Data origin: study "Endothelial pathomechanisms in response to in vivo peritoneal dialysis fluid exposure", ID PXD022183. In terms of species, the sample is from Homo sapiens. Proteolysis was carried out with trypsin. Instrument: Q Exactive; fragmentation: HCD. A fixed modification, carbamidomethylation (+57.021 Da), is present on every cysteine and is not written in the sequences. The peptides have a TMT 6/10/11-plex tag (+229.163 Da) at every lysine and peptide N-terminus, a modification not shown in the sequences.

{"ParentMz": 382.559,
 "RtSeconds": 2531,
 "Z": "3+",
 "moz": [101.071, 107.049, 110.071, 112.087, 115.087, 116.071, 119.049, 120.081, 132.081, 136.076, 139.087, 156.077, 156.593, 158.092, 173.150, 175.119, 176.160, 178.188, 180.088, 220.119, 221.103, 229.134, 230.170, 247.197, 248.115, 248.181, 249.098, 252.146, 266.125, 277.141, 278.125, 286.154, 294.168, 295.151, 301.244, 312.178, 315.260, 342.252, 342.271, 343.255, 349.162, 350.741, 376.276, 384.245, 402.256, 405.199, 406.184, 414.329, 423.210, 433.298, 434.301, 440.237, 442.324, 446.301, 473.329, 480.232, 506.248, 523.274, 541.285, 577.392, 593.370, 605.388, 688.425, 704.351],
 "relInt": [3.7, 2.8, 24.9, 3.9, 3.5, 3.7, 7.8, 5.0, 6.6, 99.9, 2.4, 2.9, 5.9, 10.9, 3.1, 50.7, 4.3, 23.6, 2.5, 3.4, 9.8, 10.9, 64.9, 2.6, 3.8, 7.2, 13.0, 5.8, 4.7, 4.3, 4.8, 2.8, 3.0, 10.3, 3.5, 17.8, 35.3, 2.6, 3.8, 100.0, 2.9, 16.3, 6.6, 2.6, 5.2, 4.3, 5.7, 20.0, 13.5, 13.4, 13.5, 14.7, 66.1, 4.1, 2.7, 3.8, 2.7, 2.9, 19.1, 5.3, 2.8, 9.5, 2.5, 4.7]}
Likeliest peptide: LVYTQHR (99%)
Monoisotopic mass: 1144.6556 Da | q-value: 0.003 | Taxon: Homo sapiens | Precursor neutral mass: 1144.655 Da
Peaks accounted for: y1 at 175.119, y2 at 312.178, y2^2 at 156.593, y3 at 440.237, y4 at 541.285, y5 at 704.351, b1 at 343.255, b2 at 442.324, b3 at 605.388, y1-17 at 158.092, y2-18 at 294.168, y2-17 at 295.151, y3-17 at 423.210, y4-18 at 523.274, b4-18 at 688.425, a1 at 315.260, a2 at 414.329, a3 at 577.392, internal QH at 266.125, immonium Q at 101.071, immonium H at 110.071, immonium R-17 at 112.087, immonium Y at 136.076, cleaved tag at 230.170